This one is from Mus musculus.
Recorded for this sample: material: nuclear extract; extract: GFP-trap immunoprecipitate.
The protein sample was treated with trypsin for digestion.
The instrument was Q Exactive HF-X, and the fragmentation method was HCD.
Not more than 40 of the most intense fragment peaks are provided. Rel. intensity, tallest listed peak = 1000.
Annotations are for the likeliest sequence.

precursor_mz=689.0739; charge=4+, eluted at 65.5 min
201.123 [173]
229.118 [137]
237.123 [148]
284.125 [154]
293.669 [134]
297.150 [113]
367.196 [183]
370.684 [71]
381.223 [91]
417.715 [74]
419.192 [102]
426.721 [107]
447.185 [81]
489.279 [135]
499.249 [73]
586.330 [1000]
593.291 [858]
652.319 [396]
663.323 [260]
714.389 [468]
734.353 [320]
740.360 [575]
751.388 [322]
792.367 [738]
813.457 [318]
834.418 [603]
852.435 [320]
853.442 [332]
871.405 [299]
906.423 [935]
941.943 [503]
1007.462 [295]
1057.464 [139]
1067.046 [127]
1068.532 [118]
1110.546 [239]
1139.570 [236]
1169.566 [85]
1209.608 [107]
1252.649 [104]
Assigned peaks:
* 367.196 = y3 +GYK
* 593.291 = y5 +PE
* 297.150 = y5(2+)
* 740.360 = y6 +F
* 370.684 = y6(2+)
* 871.405 = y7 +M
* 1057.464 = y9 +DA
* 663.323 = b11(2+)
* 792.367 = b13(2+) +EE
* 906.423 = b15(2+) +LD
* 941.943 = b16(2+) +A
* 1007.462 = b17(2+) +M
* 201.123 = internal LS
* 229.118 = internal ID
* 284.125 = internal PEG
* 447.185 = internal PEGY
Top hit: EIDERNRPLSDEELDAMFPEGYK
Estimated confidence: 90%
Error: +0.5 ppm
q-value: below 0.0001
From protein: Splicing factor 3B subunit 1 (Sf3b1, Q99NB9)
Residues: 391-413
Residues the ladder does not order: E1-D11, P19-E20, G21-K23